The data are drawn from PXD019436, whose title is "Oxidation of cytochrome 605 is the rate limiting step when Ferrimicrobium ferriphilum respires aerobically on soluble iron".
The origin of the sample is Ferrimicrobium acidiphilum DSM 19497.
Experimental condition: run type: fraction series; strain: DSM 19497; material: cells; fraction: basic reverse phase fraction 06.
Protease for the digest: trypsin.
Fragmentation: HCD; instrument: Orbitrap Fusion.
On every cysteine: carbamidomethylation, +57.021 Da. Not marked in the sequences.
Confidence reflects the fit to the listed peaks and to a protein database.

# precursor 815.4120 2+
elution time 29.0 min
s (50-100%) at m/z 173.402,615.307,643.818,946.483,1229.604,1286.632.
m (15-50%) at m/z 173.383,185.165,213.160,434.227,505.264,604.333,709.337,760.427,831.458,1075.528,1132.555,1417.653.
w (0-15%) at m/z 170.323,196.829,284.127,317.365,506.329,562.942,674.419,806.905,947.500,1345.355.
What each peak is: 615.307 = y13^2+, 1286.632 = y14, 643.818 = y14^2+, 1229.604 = y13, 946.483 = y10, 185.165 = a2, 213.160 = b2, 505.264 = y5, 1417.653 = y15, 760.427 = y8, 709.337 = y15^2+, 831.458 = y9, 434.227 = y4, 1075.528 = y11, 1132.555 = y12, 604.333 = y6, 806.905 = prec-NH3^2+, 284.127 = internal PGE
Peptide candidates:
- VIMGPGEN[+0.9840]AGVVAATDK: firm
PTMs: deamidation on N8
Molecular formula: C69H116N18O25S
Backbone bonds with an ion: 11 of 16
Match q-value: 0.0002
Species: Ferrimicrobium acidiphilum